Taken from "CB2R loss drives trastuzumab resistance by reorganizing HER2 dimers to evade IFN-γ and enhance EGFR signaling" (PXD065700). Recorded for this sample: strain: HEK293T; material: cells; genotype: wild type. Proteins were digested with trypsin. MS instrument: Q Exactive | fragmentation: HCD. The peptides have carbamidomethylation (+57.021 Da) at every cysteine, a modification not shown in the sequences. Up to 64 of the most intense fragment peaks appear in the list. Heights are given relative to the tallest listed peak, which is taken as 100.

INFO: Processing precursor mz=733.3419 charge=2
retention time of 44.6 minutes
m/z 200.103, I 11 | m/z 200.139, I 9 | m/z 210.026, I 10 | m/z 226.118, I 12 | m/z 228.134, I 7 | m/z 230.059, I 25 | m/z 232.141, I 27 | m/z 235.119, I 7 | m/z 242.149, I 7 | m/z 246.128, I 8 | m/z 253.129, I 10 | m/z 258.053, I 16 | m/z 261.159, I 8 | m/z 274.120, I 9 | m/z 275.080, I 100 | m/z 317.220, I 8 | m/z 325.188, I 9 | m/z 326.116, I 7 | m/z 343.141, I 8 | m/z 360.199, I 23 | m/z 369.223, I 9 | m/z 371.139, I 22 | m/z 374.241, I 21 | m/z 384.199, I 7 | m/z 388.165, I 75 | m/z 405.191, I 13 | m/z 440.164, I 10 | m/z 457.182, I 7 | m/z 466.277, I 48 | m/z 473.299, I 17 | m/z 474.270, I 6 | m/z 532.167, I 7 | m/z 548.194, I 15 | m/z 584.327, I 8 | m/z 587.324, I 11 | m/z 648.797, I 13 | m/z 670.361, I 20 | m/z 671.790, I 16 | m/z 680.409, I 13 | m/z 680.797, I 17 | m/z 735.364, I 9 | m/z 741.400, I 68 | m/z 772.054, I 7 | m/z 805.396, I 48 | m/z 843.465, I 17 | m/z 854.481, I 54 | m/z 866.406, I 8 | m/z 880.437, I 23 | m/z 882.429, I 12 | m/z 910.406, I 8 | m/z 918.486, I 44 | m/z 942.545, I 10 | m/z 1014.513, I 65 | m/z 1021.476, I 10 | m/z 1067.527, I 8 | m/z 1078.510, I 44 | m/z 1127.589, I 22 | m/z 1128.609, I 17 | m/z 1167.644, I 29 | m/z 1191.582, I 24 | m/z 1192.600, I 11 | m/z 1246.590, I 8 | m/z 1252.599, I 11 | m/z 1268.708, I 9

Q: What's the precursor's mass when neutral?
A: That works out to 1464.669 Da: (m/z − 1.00728) × 2.

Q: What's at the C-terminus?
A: Arginine, written R.

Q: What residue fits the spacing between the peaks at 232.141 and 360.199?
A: The gap equals 128.058 and corresponds to glutamine (Q), which has a residue mass of 128.059.

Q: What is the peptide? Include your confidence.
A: CNLCLAM[+15.9949]NLQGR, almost certain, 99%

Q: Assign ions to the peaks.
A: [(232.141, "y2"), (258.053, "b2-NH3"), (275.080, "b2"), (360.199, "y3"), (371.139, "b3-NH3"), (388.165, "b3"), (548.194, "b4"), (587.324, "y5"), (670.361, "y6-CH4SO"), (741.400, "y7-CH4SO"), (805.396, "y7"), (854.481, "y8-CH4SO"), (918.486, "y8"), (1014.513, "y9-CH4SO"), (1078.510, "y9"), (1127.589, "y10-CH4SO")]

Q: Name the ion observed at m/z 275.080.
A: That peak, m/z 275.080, is b2: the first 2 residues (CN), charge 1+.

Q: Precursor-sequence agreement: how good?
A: The m/z should be 733.3391 in theory, so the error is +3.9 ppm.

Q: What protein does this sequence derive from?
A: RING finger and CHY zinc finger domain-containing protein 1 (RCHY1, Q96PM5), residues 122 to 133.